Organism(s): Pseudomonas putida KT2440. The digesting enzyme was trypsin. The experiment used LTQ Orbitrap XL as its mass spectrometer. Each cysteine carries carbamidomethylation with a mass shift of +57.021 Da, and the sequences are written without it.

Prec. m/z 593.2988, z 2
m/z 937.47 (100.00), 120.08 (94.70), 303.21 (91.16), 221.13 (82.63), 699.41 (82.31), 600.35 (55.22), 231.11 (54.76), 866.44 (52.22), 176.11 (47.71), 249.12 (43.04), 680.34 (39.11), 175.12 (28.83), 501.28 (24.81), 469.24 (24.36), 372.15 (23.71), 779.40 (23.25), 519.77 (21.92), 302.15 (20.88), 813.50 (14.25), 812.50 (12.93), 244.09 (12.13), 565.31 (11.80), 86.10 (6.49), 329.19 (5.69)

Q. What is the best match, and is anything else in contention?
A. FTASVDFDKR
Chance of being right: 99%

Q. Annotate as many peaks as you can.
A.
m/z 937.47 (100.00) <y8>, 120.08 (94.70) <immonium F>, 303.21 (91.16) <y2>, 221.13 (82.63) <a2>, 699.41 (82.31) <unknown>, 600.35 (55.22) <unknown>, 231.11 (54.76) <b2-H2O>, 866.44 (52.22) <y7>, 176.11 (47.71) <unknown>, 249.12 (43.04) <b2>, 680.34 (39.11) <y5>, 175.12 (28.83) <y1>, 501.28 (24.81) <unknown>, 469.24 (24.36) <y8 2+>, 372.15 (23.71) <unknown>, 779.40 (23.25) <y6>, 519.77 (21.92) <y9 2+>, 302.15 (20.88) <b3-H2O>, 813.50 (14.25) <unknown>, 812.50 (12.93) <unknown>, 244.09 (12.13) <unknown>, 565.31 (11.80) <y4>, 86.10 (6.49) <unknown>, 329.19 (5.69) <unknown>